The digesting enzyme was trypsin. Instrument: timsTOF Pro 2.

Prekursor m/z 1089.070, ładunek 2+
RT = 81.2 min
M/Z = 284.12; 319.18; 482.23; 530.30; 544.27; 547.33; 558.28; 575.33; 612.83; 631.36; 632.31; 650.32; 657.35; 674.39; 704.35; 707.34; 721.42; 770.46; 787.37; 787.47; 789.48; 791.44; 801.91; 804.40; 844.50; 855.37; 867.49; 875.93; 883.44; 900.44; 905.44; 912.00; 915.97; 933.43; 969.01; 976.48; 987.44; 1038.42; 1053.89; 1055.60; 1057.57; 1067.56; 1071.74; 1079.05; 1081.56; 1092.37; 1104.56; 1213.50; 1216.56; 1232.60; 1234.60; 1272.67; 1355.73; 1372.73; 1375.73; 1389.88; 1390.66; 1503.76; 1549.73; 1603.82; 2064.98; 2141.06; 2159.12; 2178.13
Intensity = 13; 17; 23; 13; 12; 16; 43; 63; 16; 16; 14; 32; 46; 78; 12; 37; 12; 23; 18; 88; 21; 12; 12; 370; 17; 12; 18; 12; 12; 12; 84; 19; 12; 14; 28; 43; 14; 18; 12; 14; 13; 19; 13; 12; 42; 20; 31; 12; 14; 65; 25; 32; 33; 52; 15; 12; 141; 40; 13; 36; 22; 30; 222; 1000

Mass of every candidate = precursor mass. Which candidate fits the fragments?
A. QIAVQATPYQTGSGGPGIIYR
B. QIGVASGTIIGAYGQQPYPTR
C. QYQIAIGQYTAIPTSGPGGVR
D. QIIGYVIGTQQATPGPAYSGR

Choice D (QIIGYVIGTQQATPGPAYSGR).

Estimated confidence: firm
Labelled peaks: 804.40 -> y8 | 1390.66 -> y14 | 787.47 -> b7 | 905.44 -> y9 | 674.39 -> b6 | 1232.60 -> y12 | 575.33 -> b5 | 657.35 -> b6-NH3 | 976.48 -> y10 | 1503.76 -> y15 | 707.34 -> y7 | 1355.73 -> b13-H2O | 1272.67 -> b12 | 650.32 -> y6 | 1104.56 -> y11 | 482.23 -> y4 | 787.37 -> y8-NH3 | 844.50 -> b8 | 319.18 -> y3 | 547.33 -> a5 | 1055.60 -> b10-H2O | 632.31 -> y6-H2O | 544.27 -> y11-NH3++ | 883.44 -> y17++ | 801.91 -> y16++